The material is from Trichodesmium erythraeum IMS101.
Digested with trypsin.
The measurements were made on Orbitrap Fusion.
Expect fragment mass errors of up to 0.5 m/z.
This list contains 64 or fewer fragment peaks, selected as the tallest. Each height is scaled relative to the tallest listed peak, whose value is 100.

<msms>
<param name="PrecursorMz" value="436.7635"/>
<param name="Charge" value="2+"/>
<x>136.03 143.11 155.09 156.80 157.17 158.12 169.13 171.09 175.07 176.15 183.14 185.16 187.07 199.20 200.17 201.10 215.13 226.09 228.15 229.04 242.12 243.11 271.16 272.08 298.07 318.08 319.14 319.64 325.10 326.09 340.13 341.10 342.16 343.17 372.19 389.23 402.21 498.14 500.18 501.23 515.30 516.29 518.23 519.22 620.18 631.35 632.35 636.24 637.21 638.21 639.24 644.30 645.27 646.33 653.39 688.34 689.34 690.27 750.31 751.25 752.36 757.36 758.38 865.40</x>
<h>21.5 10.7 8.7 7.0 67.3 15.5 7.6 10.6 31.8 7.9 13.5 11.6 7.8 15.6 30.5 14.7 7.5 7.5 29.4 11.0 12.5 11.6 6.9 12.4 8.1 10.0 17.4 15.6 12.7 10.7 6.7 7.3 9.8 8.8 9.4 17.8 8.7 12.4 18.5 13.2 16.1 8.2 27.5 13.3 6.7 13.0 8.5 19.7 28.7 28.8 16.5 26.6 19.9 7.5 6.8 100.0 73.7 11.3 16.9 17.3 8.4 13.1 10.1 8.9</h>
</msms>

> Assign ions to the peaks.
| m/z | ion |
|---|---|
| 157.17 | a2 |
| 175.07 | y1 |
| 185.16 | b2 |
| 242.12 | b3 |
| 271.16 | y2-NH3 |
| 372.19 | y3-NH3 |
| 389.23 | y3 |
| 518.23 | y4 |
| 631.35 | y5 |
| 688.34 | y6 |

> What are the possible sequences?
ALGLETLR, probability 99%

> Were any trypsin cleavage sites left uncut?
It has none.

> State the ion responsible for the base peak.
Identity of m/z 688.34: y6 - the last 6 residues (GLETLR), charge 1+.